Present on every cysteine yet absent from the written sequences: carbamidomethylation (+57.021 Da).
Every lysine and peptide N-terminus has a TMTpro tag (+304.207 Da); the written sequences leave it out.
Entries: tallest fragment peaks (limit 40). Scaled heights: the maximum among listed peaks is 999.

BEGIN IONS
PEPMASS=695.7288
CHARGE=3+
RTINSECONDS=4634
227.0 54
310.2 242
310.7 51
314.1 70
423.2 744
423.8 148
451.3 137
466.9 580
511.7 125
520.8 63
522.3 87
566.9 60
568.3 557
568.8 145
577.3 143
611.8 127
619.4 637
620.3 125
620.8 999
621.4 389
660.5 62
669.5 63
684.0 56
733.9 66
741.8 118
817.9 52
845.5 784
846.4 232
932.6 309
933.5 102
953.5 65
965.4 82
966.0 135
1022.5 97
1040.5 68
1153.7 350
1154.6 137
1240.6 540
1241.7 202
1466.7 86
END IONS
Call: LETGTFSISPEPAK [0.99]
Elemental formula: C82[13C]14H155N17[15N]4O29 | From protein: SIMPL domain-containing protein (KY5_1973c, A0A291Q5H4) | Position in protein: 74-87 | Organism: Streptomyces formicae | Order not shown by the fragments: L1-F6
Assignments: 310.2 = y3^2, 423.2 = y5^2, 451.3 = y1, 466.9 = y6^2, 511.7 = b7-H2O^2, 520.8 = b7^2, 522.3 = y2, 566.9 = y8^2, 568.3 = b8-H2O^2, 577.3 = b8^2, 611.8 = b9-H2O^2, 619.4 = y3, 620.3 = y3 isotope, 620.8 = b9^2, 660.5 = b10-H2O^2, 669.5 = b10^2, 733.9 = b11^2, 817.9 = b13^2, 845.5 = y5, 846.4 = y5 isotope, 932.6 = y6, 933.5 = y6 isotope, 953.5 = b6, 1022.5 = b7-H2O, 1040.5 = b7, 1153.7 = b8, 1154.6 = b8 isotope, 1240.6 = b9, 1241.7 = b9 isotope, 1466.7 = b11

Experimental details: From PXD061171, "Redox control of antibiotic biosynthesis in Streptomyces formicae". Origin (species): Streptomyces formicae. Experimental condition: material: whole-cell biomass; medium: SFM agar; time: 5 days growth. Protease used: trypsin. Spectra were recorded on Orbitrap Eclipse using CID fragmentation. Low-resolution MS/MS; allow 0.5 m/z on fragment masses.